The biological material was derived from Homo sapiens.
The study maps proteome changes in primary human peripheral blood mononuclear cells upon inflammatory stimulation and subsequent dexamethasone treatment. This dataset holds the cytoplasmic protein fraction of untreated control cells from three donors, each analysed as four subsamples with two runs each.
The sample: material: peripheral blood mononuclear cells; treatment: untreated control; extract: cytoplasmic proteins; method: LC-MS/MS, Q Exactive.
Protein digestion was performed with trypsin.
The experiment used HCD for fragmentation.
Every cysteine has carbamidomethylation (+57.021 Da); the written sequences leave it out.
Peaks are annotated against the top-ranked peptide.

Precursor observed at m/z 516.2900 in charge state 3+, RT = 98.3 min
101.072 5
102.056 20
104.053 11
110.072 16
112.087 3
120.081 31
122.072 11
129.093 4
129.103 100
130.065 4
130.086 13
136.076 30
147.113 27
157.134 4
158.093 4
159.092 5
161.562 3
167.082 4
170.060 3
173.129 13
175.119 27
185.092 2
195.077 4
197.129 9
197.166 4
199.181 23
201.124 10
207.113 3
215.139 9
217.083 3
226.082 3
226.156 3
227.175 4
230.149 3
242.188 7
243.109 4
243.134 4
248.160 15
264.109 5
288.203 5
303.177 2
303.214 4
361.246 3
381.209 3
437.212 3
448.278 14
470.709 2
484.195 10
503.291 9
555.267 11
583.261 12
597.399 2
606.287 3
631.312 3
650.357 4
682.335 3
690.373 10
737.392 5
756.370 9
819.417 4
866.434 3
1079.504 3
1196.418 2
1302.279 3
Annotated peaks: 129.103 (y_1-H2O+); 147.113 (y_1+); 199.181 (a_2+); 102.056 (imm. E); 248.160 (y_2+); 448.278 (y_4+); 130.086 (y_1-NH3+); 104.053 (imm. M); 690.373 (y_6+); 101.072 (imm. Q); 650.357 (b_11++); 819.417 (y_7+); 227.175 (b_2+); 361.246 (y_3+); 1079.504 (y_9+); 230.149 (y_2-H2O+); 597.399 (b_5+)
Peptide candidates:
1. LLKLEMENQSLTK	confident
Modifications: none
Elemental formula: C67H119N17O22S
Calculated monoisotopic mass: 1545.8436 Da
Share of listed intensity explained: 45%
Protein match: Girdin (CCDC88A, Q3V6T2)
Organism: Homo sapiens
Order not fixed by the main ion series: K3-L4, N8-Q9